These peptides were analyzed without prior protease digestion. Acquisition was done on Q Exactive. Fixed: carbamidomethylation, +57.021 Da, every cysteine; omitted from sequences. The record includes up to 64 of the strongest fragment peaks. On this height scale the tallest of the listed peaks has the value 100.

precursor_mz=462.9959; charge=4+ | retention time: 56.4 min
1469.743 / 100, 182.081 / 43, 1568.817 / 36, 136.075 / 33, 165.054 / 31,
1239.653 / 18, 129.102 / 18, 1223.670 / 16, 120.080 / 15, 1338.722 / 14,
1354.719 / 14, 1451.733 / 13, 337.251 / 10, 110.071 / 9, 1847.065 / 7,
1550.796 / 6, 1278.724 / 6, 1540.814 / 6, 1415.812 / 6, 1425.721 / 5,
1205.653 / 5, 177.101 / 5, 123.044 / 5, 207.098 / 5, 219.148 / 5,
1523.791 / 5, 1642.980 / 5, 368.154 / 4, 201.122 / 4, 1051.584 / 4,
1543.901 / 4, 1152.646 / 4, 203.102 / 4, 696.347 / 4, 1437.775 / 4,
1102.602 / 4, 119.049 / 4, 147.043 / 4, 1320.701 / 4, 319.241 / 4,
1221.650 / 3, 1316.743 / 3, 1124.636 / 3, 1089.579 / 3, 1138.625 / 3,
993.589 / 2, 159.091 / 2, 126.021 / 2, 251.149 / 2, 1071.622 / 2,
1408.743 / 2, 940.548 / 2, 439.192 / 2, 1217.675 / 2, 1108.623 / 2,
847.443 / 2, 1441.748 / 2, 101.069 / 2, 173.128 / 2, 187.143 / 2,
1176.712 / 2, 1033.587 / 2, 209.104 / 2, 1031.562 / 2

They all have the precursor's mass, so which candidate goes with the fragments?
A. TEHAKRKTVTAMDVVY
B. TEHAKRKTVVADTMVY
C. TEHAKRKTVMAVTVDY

Answer A: TEHAKRKTVTAMDVVY.

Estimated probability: 99%
Peak labels: y1 = 182.081 | b3 = 368.154 | b4 = 439.192 | b9 = 1051.584 | b10 = 1152.646 | b11 = 1223.670 | b12 = 1354.719 | b13 = 1469.743 | b14 = 1568.817 | b9-H2O = 1033.587 | b11-H2O = 1205.653 | b13-H2O = 1451.733 | b14-H2O = 1550.796 | a2 = 203.102 | a13 = 1441.748 | a14 = 1540.814 | int. TV-CO = 173.128 | int. TV = 201.122 | int. HA = 209.104 | imm. H = 110.071 | imm. Y = 136.075